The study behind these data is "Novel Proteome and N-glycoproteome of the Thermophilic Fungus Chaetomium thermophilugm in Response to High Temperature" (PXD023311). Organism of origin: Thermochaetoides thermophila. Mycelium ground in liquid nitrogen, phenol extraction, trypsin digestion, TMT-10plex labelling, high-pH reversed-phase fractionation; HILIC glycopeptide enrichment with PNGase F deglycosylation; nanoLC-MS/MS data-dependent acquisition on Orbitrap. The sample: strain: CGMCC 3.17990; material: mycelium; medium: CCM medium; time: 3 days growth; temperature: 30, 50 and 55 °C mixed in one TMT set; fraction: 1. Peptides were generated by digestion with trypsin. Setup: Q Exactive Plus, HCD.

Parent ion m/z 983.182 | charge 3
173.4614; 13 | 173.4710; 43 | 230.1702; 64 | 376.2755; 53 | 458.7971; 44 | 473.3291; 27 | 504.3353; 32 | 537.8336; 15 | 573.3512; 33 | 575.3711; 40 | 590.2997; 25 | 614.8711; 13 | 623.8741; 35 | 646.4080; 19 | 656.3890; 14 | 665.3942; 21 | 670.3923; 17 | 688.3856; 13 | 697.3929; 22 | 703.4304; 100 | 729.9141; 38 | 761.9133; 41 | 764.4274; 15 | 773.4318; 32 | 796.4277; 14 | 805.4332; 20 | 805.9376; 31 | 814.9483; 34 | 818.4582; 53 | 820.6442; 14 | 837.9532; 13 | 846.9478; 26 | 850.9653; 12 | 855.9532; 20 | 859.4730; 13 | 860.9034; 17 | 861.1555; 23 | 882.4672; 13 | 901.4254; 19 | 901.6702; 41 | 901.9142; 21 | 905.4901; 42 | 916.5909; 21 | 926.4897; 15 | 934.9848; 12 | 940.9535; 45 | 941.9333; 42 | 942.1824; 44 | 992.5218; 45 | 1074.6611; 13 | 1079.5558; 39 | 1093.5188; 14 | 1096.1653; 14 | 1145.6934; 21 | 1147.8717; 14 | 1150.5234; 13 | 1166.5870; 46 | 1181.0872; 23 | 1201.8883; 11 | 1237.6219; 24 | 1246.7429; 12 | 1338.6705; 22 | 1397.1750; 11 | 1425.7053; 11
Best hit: (+229.16)-LK(+229.16)TDSAATM(+15.99)ESTASSSSN(+0.98)GAAQK(+229.16)
Confidence: 99%
PTMs: a TMT 6/10/11-plex tag on the N-terminus, a TMT 6/10/11-plex tag on K2, oxidation on M9, deamidation on N18 and a TMT 6/10/11-plex tag on K23
Molecular formula: C112[13C]12H210N29[15N]3O47S
Matched intensity: 60%
Bond coverage: 18 of 22
Protein match: Deoxyuridine 5'-triphosphate nucleotidohydrolase (CTHT_0061030, G0SF72)
Position in protein: 25-47
Stretches of unproven order: L1-D4, S5-A6
Peak annotations:
173.4614; 13 = ? | 173.4710; 43 = ? | 230.1702; 64 = intact tag | 376.2755; 53 = y1 | 458.7971; 44 = b4^2+ | 473.3291; 27 = ? | 504.3353; 32 = y2 | 537.8336; 15 = b6^2+ | 573.3512; 33 = b7^2+ | 575.3711; 40 = y3 | 590.2997; 25 = ? | 614.8711; 13 = b8-18^2+ | 623.8741; 35 = b8^2+ | 646.4080; 19 = y4 | 656.3890; 14 = ? | 665.3942; 21 = ? | 670.3923; 17 = ? | 688.3856; 13 = b9-18^2+ | 697.3929; 22 = b9^2+ | 703.4304; 100 = y5 | 729.9141; 38 = ? | 761.9133; 41 = b10^2+ | 764.4274; 15 = ? | 773.4318; 32 = ? | 796.4277; 14 = b11-18^2+ | 805.4332; 20 = b11^2+ | 805.9376; 31 = b11^2+ M+1 | 814.9483; 34 = ? | 818.4582; 53 = y6 | 820.6442; 14 = ? | 837.9532; 13 = ? | 846.9478; 26 = b12-18^2+ | 850.9653; 12 = ? | 855.9532; 20 = b12^2+ | 859.4730; 13 = ? | 860.9034; 17 = ? | 861.1555; 23 = ? | 882.4672; 13 = b13-18^2+ | 901.4254; 19 = ? | 901.6702; 41 = ? | 901.9142; 21 = y16^2+ | 905.4901; 42 = y7 | 916.5909; 21 = b4 | 926.4897; 15 = ? | 934.9848; 12 = b14^2+ | 940.9535; 45 = ? | 941.9333; 42 = ? | 942.1824; 44 = ? | 992.5218; 45 = y8 | 1074.6611; 13 = b6 | 1079.5558; 39 = y9 | 1093.5188; 14 = ? | 1096.1653; 14 = ? | 1145.6934; 21 = b7 | 1147.8717; 14 = ? | 1150.5234; 13 = ? | 1166.5870; 46 = y10 | 1181.0872; 23 = ? | 1201.8883; 11 = ? | 1237.6219; 24 = y11 | 1246.7429; 12 = b8 | 1338.6705; 22 = y12 | 1397.1750; 11 = ? | 1425.7053; 11 = y13